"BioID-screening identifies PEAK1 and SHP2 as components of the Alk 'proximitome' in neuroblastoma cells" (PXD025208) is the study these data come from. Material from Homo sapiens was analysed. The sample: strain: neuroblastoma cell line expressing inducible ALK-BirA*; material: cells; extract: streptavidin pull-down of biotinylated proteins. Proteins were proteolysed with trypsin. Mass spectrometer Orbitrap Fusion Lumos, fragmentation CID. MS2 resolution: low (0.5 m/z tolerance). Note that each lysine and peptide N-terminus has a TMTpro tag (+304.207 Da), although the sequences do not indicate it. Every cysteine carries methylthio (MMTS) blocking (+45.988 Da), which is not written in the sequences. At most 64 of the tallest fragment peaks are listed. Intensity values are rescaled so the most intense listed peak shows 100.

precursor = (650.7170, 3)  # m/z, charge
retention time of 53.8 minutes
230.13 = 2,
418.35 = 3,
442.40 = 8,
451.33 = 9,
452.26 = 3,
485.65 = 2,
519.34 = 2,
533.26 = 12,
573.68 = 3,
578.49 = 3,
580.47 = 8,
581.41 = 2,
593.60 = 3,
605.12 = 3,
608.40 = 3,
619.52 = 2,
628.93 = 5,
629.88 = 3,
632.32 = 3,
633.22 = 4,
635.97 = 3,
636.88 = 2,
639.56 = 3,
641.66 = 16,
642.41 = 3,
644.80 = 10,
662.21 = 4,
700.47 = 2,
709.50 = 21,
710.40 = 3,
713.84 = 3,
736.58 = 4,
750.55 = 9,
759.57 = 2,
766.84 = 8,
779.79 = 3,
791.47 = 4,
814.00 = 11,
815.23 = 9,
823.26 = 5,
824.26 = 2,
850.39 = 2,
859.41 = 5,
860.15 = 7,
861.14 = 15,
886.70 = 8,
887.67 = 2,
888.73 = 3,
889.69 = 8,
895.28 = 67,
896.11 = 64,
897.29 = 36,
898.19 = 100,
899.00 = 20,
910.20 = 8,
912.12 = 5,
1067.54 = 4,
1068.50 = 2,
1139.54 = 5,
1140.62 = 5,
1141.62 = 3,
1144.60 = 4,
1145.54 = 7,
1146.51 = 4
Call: LDEEFEKK (fairly high, 90%)
Bonds covered: 5 of 7
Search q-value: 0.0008
From protein: HMG box transcription factor BBX (BBX, Q8WY36)
Organism: Homo sapiens
Residues whose order the peaks leave open: F5-E6
Ion assignments: y1 +K at 451.33, y4(2+) +FEK at 580.47, y6(2+) +EE at 709.50, b1 +L at 418.35, b2 +D at 533.26, b4 +EE at 791.47, b6 +FE at 1067.54, b7(2+) +K at 750.55, y1 M+1 at 452.26, b6 M+1 at 1068.50